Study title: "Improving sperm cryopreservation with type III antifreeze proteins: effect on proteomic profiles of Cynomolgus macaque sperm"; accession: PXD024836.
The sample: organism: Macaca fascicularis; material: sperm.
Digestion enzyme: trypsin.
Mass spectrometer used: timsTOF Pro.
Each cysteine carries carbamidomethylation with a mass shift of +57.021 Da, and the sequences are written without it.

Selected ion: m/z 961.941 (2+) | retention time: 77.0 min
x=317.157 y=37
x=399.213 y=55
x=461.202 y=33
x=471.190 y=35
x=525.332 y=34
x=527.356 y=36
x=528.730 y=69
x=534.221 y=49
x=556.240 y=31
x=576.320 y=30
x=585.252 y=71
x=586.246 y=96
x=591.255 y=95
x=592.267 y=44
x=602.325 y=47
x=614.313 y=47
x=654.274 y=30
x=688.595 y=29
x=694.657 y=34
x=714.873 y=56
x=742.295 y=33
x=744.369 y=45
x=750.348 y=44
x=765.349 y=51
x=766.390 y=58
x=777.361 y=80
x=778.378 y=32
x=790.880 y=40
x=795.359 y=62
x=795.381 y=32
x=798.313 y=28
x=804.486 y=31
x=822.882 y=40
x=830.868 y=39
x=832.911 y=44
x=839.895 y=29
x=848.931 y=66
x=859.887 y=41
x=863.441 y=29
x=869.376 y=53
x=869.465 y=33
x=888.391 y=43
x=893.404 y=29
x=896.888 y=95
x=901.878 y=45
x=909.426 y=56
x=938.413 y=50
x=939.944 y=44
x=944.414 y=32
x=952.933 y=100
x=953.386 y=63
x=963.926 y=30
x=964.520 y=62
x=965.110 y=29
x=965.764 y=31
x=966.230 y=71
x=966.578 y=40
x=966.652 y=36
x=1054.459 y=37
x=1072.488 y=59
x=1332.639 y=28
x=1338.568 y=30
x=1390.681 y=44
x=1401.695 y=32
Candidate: EKPDDPLNYFLGGCAGGL
Est. probability: 80%
Competing matches: EKPDDPLNYFIGGCAGGL, probability 5%
Leucine and isoleucine cannot be told apart here.
Measured neutral mass: 1921.867 Da
Fragment annotation for the leading candidate:
591.255 y7+
585.252 b5+
795.381 b7+
909.426 b8+
1072.488 b9+
1332.639 b11+
830.868 b15-NH3++
952.933 parent-H2O++